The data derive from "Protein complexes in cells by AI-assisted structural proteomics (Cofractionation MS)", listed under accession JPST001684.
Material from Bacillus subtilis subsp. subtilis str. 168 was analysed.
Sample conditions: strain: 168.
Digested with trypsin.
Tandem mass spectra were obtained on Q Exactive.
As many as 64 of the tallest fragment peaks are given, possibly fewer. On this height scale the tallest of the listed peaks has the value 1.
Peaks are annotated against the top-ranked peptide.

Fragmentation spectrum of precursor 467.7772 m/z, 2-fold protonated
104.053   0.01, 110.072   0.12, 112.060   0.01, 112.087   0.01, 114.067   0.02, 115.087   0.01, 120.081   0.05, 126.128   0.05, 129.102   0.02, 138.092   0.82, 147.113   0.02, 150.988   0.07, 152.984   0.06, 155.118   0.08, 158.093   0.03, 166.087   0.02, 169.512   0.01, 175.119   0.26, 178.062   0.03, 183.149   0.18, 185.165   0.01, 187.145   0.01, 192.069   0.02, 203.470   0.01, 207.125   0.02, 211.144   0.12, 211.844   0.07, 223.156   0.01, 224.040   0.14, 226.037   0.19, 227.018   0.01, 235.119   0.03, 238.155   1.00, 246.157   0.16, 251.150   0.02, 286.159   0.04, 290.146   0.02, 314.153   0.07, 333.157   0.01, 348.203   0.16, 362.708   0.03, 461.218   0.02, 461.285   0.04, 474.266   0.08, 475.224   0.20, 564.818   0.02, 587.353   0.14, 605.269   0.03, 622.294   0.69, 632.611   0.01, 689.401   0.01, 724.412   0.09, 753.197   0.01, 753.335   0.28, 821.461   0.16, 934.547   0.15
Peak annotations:
175.119 → y1
587.353 → y5
724.412 → y6
362.708 → y6^2
821.461 → y7
211.144 → b2
348.203 → b3
158.093 → y1-17
183.149 → a2
934.547 → precursor
110.072 → imm. H
112.087 → imm. R-17
Hits:
1. IPHEIIGR | 0.65
2. IPHIEIGR | 0.25